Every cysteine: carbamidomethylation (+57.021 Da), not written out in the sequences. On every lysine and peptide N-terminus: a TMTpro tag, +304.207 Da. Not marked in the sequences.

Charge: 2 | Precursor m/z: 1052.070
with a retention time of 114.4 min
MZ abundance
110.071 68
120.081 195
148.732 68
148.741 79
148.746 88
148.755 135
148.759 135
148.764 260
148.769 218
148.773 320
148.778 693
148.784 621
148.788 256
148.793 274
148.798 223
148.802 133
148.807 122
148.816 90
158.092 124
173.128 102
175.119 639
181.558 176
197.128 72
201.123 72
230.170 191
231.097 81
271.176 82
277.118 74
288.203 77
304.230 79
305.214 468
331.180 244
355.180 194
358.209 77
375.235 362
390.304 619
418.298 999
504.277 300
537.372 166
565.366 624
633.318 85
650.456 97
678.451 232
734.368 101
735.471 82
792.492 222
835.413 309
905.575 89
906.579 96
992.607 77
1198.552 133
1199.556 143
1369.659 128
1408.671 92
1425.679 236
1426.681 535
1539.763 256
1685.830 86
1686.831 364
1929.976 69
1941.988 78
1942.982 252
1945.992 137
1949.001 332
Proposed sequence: LFIGGLSFETTEESLR
Certainty: 99%
Other contenders: -
Mods: only the fixed ones
Theoretical neutral mass: 2102.1220 Da
Protein: Heterogeneous nuclear ribonucleoproteins A2/B1 (HNRNPA2B1, P22626)
Organism: Homo sapiens
Neutral mass: 2102.125 Da
Order not shown by the fragments: F8-E9
Labelled peaks:
120.081	immonium F
158.092	y1-17
173.128	int. LS-28
175.119	y1
201.123	int. LS
231.097	int. ET
271.176	y2-17
277.118	int. FE
288.203	y2
305.214	tag ion
358.209	y3-17
375.235	y3
390.304	a1
418.298	b1
504.277	y4
537.372	a2
565.366	b2
633.318	y5
650.456	a3
678.451	b3
734.368	y6
735.471	b4
792.492	b5
835.413	y7
905.575	b6
906.579	b6+i
992.607	b7
1198.552	y10
1199.556	y10+i
1425.679	y13
1685.830	y15

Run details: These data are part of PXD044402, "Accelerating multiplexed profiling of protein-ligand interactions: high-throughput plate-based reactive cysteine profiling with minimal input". Derived from Homo sapiens. The sample: strain: HEK293T; material: cell lysate; extract: DBIA-labelled cysteine peptides, streptavidin enrichment. Proteins were cut into peptides with trypsin. Spectra were acquired by HCD fragmentation; the instrument was Orbitrap Eclipse.